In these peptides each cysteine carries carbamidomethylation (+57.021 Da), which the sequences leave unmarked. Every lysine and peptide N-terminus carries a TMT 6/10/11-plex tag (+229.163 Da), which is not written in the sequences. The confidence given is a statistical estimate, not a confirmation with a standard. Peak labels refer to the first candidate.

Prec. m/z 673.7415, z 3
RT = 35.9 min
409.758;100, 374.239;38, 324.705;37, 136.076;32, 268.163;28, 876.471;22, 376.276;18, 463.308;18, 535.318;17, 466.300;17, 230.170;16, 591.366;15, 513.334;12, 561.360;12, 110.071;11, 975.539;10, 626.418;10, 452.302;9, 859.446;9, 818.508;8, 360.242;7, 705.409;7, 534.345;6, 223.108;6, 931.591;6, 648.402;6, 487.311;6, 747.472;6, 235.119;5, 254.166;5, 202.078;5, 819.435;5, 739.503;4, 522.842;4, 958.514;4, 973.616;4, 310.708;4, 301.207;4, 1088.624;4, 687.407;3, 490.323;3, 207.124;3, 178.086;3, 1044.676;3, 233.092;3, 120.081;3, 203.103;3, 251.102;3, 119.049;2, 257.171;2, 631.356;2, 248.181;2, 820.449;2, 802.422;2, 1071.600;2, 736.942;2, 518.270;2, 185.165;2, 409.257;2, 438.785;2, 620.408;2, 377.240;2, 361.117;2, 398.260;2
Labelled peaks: 376.276 y1 +K | 463.308 y2 +S | 534.345 y3 +A | 591.366 y4 +G | 705.409 y5 +N | 876.471 y7 +GN | 975.539 y8 +V | 1088.624 y9 +L | 301.207 b1 +A | 398.260 b2 +P | 535.318 b3 +H | 268.163 b3++ | 648.402 b4 +L | 324.705 b4++ | 747.472 b5 +V | 374.239 b5++ | 818.508 b6 +A | 409.758 b6++ | 931.591 b7 +I | 466.300 b7++ | 1044.676 b8 +L | 522.842 b8++ | 802.422 y6-NH3 | 859.446 y7-NH3 | 958.514 y8-NH3 | 1071.600 y9-NH3 | 620.408 a4 | 207.124 internal-PH-CO | 235.119 internal-PH | 110.071 H immonium | 230.170 tag ion
Rank 1: APHLVAILVGNNGASK (very strong)
Modified residues: only the fixed ones | Chemical formula: C85[13C]8H157N23[15N]2O24 | Intensity explained: 72% | Cleavages seen: 14 of 15 | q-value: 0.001 | Neutral mass: 2018.203 Da

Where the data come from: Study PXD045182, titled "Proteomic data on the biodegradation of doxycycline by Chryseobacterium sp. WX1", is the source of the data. The sample material stems from Chryseobacterium sp. P567. Conditions of this sample: strain: WX1; material: cells; time: 24 h; medium: doxycycline degradation medium. The proteins had been digested by trypsin. Instrument = Orbitrap Exploris 480; fragmentation = HCD.